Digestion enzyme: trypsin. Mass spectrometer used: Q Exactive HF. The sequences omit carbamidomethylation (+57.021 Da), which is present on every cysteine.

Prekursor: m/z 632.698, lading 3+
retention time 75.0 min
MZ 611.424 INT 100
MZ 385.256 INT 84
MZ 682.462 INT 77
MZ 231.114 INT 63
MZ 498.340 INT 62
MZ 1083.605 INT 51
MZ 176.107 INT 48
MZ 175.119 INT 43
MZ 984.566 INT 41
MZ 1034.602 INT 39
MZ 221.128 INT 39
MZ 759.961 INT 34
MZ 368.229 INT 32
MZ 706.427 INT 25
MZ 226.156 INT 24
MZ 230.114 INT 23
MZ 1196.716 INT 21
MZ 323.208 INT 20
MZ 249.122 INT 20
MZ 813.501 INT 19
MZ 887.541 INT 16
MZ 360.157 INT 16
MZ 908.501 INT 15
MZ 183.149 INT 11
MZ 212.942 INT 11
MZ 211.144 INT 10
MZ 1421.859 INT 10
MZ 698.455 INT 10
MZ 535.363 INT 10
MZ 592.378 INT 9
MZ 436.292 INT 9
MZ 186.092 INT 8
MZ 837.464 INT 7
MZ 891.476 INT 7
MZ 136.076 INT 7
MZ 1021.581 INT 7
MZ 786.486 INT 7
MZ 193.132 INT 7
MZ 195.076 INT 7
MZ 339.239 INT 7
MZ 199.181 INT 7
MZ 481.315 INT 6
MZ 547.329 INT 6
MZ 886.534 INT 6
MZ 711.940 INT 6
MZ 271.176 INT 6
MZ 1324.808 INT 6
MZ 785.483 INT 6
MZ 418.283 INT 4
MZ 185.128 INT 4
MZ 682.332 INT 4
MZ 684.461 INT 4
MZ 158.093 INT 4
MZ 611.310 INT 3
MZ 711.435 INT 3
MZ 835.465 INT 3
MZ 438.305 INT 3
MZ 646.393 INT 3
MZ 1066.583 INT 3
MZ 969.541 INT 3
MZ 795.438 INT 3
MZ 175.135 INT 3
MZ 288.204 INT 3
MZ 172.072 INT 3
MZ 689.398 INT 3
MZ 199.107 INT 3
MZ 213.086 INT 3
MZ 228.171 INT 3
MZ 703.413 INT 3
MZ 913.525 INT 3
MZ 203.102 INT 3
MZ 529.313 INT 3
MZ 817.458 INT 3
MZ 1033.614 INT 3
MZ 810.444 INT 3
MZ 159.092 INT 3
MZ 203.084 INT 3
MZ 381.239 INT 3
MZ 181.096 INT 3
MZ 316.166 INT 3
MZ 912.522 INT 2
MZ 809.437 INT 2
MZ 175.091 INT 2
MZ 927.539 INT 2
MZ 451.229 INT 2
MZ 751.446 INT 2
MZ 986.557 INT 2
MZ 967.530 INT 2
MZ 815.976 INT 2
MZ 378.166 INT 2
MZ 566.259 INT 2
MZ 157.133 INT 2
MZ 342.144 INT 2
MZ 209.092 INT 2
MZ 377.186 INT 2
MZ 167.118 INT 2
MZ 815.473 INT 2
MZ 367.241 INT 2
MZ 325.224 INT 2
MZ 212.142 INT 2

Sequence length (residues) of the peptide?
The peptide is 17 residues long.

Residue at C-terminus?
Arginine, symbol R.

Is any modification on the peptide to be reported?
No, none to report.

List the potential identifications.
{"FTEPPKLVGNMALLPLR": 0.99}

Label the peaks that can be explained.
175.119 = y1, 288.204 = y2, 385.256 = y3, 193.132 = y3^2+, 498.340 = y4, 611.424 = y5, 682.462 = y6, 813.501 = y7, 927.539 = y8, 984.566 = y9, 1196.716 = y11, 1324.808 = y12, 1421.859 = y13, 711.435 = y13^2+, 759.961 = y14^2+, 249.122 = b2, 378.166 = b3, 912.522 = b8, 969.541 = b9, 158.093 = y1-NH3, 271.176 = y2-NH3, 368.229 = y3-NH3, 481.315 = y4-NH3, 967.530 = y9-NH3, 751.446 = y14-NH3^2+, 815.473 = y15-H2O^2+, 815.976 = y15-NH3^2+, 231.114 = b2-H2O, 360.157 = b3-H2O, 795.438 = b7-H2O, 221.128 = a2, 157.133 = int AL-CO, 172.072 = int GN, 175.091 = int MA-CO, 183.149 = int LP-CO, 185.128 = int AL, 203.084 = int MA, 211.144 = int LP, 226.156 = int PK, 323.208 = int PPK, 339.239 = int PKL, 436.292 = int PPKL, 438.305 = int PKLV, 535.363 = int PPKLV, 592.378 = int PPKLVG, 711.940 = y13^2+ 13C, 913.525 = b8 13C

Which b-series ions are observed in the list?
b2, b3, b8 and b9.

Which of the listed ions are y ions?
y1, y2, y3, y4, y5, y6, y7, y8, y9, y11, y12, y13 and y14.

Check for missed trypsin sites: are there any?
Missed cleavages: 1; C-terminal to K6.